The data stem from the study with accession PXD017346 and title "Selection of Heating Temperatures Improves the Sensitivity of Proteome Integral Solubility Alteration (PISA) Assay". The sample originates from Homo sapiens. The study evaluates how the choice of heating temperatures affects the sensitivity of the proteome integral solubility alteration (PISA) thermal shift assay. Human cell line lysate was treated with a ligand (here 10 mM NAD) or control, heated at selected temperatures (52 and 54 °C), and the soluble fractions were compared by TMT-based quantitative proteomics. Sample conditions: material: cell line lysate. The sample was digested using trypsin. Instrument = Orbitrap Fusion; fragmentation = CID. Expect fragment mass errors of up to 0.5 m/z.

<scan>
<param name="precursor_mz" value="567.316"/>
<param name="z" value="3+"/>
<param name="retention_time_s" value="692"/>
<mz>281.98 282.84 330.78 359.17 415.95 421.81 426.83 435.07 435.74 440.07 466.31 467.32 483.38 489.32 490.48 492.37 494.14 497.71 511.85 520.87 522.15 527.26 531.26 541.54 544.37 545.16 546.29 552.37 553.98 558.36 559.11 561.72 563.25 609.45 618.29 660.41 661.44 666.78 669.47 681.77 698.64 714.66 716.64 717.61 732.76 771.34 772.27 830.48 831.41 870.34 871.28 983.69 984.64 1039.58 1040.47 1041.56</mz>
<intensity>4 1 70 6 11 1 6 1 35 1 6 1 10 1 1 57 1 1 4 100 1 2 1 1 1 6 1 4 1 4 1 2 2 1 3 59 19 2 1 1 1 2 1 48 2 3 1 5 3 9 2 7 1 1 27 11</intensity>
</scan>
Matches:
1. (+229.16)-GGSPGEGVLGPPPPPR	99%
Formula: C73[13C]4H123N20[15N]O22
Theoretical neutral mass: 1698.9256 Da
Share of listed intensity explained: 91%
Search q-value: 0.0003
Protein's organism: Homo sapiens
Residues the ladder does not order: G1-G5, E6-G7, P13-R16
Peak labels: 520.87: b10++, 330.78: y6++, 660.41: y6, 492.37: b9++, 717.61: y7, 435.74: b8++, 1040.47: b10, 661.44: y6 M+1, 1041.56: b10 M+1, 415.95: y8++, 483.38: b9-H2O++, 870.34: b8, 983.69: b9, 359.17: y7++, 466.31: y4, 426.83: b8-H2O++, 830.48: y8, 511.85: b10-H2O++, 558.36: y11++, 831.41: y8 M+1, 771.34: b7, 563.25: y5, 871.28: b8 M+1, 467.32: y4 M+1, 984.64: b9 M+1, 772.27: b7 M+1